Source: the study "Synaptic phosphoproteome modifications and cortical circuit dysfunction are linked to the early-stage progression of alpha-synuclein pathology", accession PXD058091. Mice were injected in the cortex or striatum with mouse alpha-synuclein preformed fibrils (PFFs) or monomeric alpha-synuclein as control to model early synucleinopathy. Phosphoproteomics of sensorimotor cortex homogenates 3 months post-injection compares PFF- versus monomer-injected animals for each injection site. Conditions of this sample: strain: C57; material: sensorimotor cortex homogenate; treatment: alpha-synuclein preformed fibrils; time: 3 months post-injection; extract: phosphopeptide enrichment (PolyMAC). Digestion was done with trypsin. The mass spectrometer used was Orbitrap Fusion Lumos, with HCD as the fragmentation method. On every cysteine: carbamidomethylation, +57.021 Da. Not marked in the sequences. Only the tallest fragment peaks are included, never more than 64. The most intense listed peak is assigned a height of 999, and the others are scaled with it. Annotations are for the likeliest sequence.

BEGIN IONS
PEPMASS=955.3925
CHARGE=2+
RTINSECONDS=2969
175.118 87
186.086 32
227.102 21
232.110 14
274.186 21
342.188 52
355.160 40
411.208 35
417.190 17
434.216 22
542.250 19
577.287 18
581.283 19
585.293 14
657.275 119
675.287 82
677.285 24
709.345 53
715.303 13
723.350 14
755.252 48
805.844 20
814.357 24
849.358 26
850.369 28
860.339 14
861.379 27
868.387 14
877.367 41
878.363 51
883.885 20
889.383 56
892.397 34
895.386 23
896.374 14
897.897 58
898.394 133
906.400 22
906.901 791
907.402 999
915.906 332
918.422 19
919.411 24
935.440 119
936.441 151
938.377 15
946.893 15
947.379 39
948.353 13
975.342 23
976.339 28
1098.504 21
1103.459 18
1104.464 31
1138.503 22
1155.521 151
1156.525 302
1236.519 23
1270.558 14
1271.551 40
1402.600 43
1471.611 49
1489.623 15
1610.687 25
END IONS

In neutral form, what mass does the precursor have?
Taking the proton mass 1.00728 off the m/z and then multiplying by 2 gives 1908.770 Da.

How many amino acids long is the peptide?
15 residues long.

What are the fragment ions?
175.118 is y1 | 274.186 is y2 | 434.216 is y3 | 581.283 is y4 | 709.345 is y5 | 935.440 is y7 | 1098.504 is y8 | 1155.521 is y9 | 1270.558 is y10 | 186.086 is b2 | 342.188 is b3 | 755.252 is b6 | 975.342 is b8 | 417.190 is y3-NH3 | 918.422 is y7-NH3 | 1138.503 is y9-NH3 | 411.208 is b4-H3PO4 | 542.250 is b5-H3PO4 | 657.275 is b6-H3PO4 | 877.367 is b8-H3PO4 | 1103.459 is b10-H3PO4 | 906.400 is precursor-H3PO4 2+ | 355.160 is internal PEQ | 976.339 is b8 isotope

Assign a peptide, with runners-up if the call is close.
1) GQRS(ph)MDGYPEQFCVR, confident, 99%

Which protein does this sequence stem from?
Leucine-rich repeat-containing protein 7 (Lrrc7, Q80TE7), residues 1389 to 1403.

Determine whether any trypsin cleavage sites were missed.
1, located after R3.